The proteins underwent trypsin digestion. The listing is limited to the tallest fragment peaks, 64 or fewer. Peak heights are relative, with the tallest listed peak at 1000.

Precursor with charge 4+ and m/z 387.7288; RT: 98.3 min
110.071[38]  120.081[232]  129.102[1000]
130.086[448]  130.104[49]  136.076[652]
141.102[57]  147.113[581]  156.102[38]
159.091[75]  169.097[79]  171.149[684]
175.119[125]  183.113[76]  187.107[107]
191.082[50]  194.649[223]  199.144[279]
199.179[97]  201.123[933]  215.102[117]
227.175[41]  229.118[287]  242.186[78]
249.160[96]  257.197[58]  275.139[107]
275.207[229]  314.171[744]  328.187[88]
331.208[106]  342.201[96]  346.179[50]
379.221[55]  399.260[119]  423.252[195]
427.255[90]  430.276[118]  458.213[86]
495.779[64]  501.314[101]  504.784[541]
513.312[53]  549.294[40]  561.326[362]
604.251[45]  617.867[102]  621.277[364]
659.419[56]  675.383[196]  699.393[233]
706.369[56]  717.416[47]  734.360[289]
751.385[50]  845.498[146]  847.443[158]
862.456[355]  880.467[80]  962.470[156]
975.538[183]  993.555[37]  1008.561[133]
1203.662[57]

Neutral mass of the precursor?
It comes to 1546.886 Da, via (m/z − 1.00728) × 4.

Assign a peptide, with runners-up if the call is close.
VVDLLYWRDIKK
Match confidence: 99%

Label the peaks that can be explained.
- 129.10: y_1-H2O
- 201.12: internal DL-CO
- 314.17: b_3
- 171.15: a_2
- 136.08: immonium Y
- 147.11: y_1
- 504.78: y_7²⁺
- 130.09: y_1-NH3
- 621.28: internal YWRD
- 561.33: y_8²⁺
- 229.12: internal DL
- 199.14: b_2
- 275.21: y_2
- 194.65: y_3²⁺
- 675.38: y_10²⁺
- 423.25: y_6²⁺
- 845.50: y_6
- 1008.56: y_7
- 399.26: a_4
- 215.10: internal VD
- 187.11: internal VD-CO
- 617.87: y_9²⁺
- 199.18: internal LL-CO
- 342.20: internal DLL
- 427.26: b_4
- 328.19: internal VDL
- 458.21: internal WRD
- 242.19: internal IK
- 159.09: immonium W
- 495.78: y_7-H2O²⁺
- 257.20: y_2-H2O
- 659.42: y_5
- 513.31: internal RDIK
- 130.10: y_3³⁺
- 227.18: internal LL

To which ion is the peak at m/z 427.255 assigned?
Peak m/z 427.255 -> b_4: the first 4 residues (VVDL), charge 1+.

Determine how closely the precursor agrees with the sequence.
Theoretical m/z 387.7291; mass error -0.7 ppm.